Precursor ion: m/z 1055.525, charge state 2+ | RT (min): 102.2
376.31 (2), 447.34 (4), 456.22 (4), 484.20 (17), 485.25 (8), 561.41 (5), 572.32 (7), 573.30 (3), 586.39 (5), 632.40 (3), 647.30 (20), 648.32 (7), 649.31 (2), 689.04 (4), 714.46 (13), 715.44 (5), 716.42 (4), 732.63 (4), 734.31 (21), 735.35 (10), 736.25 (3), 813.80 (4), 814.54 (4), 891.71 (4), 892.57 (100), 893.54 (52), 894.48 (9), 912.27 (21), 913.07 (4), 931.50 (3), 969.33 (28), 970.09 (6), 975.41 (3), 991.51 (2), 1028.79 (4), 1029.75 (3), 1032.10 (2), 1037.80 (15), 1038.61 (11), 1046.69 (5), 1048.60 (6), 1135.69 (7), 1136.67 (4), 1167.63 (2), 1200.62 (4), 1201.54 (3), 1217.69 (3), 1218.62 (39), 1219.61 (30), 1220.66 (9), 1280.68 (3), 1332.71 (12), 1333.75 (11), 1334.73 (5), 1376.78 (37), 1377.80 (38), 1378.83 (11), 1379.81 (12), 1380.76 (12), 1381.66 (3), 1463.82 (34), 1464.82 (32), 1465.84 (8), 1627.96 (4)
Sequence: (ac)-MNPVYSPGSSGVPYANAK(tmt)
Match confidence: confident, 99%
Alternatives: -
Matched intensity: 71%; Protein: Myelin-associated neurite-outgrowth inhibitor (FAM168B, A1KXE4); Organism: Homo sapiens; Measured neutral mass: 2109.035 Da
Ions assigned: y1+ 376.31; y2+ 447.34; y3+ 561.41; y4+ 632.40; y6+ 892.57; y7+ 991.51; y8+ 1048.60; y9+ 1135.69; y12+ 1376.78; y12++ 689.04; y13+ 1463.82; y13++ 732.63; y16++ 912.27; y17++ 969.33; b4+ 484.20; b5+ 647.30; b6+ 734.31; b9+ 975.41; b12+ 1218.62; b12-H2O+ 1200.62; a4+ 456.22; prec-H2O++ 1046.69; b5+ isotope 648.32; b6+ isotope 735.35; y6+ isotope 893.54; y9+ isotope 1136.67; b12+ isotope 1219.61; y12+ isotope 1377.80; y13+ isotope 1464.82

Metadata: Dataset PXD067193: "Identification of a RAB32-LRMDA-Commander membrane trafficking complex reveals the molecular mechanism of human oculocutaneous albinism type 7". The sample originates from Homo sapiens. Sample conditions: material: GFP-trap pulldown from cultured cells; treatment: GFP-trap pull-down; method: TMT 10plex, high-pH fractionated, SPS-MS3, Proteome Discoverer result file. The proteins underwent trypsin digestion. Fragmentation mode: CID. Low-resolution MS/MS; allow 0.5 m/z on fragment masses.